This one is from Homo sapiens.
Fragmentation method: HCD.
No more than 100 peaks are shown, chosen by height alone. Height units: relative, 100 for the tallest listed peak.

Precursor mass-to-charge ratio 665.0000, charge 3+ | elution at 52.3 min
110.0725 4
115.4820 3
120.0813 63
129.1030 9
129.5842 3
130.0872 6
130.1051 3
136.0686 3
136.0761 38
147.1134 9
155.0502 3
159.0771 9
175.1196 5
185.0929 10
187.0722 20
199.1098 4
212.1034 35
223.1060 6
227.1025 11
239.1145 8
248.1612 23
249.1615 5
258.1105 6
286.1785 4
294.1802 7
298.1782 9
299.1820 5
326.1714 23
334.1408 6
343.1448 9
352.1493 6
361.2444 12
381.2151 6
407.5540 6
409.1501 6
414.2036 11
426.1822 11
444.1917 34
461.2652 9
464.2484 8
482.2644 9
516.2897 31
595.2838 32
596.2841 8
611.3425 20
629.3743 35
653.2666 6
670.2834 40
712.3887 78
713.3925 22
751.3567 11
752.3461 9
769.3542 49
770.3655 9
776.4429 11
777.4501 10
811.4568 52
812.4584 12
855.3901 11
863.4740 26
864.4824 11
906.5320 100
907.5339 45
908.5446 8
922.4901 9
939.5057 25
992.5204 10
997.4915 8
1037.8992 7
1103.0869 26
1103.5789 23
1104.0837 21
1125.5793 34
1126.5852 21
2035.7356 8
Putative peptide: PNMTPEVVGEQVTSYLTK
Confidence: 90%
Elemental formula: C87H141N21O30S | Matched intensity: 50% | Residues whose order the peaks leave open: P1-N2, P5-E6, G9-E10, S14-Y15
Marked peaks: y1-H2O 129.1030; y1-NH3 130.0872; imm(Y) 136.0761; y1 147.1134; GE-CO internal 159.0771; GE internal 187.0722; TP internal 199.1098; b2 212.1034; PE internal 227.1025; y2 248.1612; EQ internal 258.1105; PEV internal 326.1714; TSY-H2O internal 334.1408; b3 343.1448; TSY internal 352.1493; y3 361.2444; b4-H2O 426.1822; b4 444.1917; PEVVG internal 482.2644; y5 611.3425; b6-NH3 653.2666; b6 670.2834; y6 712.3887; y6 M+1 713.3925; b7 769.3542; y7 811.4568; y7 M+1 812.4584; y8-NH3 922.4901; y8 939.5057; y10 1125.5793; y10 M+1 1126.5852